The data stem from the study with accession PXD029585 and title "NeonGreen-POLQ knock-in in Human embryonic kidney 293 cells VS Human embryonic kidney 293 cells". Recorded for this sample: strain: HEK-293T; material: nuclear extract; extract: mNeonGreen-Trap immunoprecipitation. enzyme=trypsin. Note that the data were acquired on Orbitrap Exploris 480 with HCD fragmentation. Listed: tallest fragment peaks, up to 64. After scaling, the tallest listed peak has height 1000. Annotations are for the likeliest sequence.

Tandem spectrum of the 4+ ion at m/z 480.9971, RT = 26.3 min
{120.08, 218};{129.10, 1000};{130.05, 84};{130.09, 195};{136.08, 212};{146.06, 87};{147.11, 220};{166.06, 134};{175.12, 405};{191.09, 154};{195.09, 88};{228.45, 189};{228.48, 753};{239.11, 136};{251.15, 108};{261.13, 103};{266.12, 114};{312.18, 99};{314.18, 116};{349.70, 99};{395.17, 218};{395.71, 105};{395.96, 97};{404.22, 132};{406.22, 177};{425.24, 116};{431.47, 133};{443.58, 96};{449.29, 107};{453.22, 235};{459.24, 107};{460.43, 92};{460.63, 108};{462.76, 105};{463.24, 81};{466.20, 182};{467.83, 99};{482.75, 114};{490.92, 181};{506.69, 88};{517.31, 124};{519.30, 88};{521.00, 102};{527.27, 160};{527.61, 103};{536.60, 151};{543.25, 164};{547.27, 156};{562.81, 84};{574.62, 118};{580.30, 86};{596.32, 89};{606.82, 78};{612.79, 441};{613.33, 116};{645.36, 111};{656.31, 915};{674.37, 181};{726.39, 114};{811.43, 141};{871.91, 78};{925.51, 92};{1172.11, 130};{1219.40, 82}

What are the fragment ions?
120.08 (F immonium), 129.10 (y1-H2O), 130.09 (y1-NH3), 147.11 (y1), 266.12 (b2), 395.17 (b3), 406.22 (y6++), 462.76 (y7++), 466.20 (b4), 519.30 (y8++), 547.27 (b10-NH3++), 562.81 (y9++), 674.37 (y5), 811.43 (y6)

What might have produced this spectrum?
HQEATETSLLHSHRFK
P(correct): 99%

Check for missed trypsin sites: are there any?
No cut occurred after R14, so the count is 1.

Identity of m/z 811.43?
m/z 811.43 is assigned as y6, that is, the last 6 residues (HSHRFK), charge 1+.

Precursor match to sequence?
The theoretical value, m/z 480.9973, yields a relative error of -0.5 ppm.

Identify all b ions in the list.
b2, b3 and b4.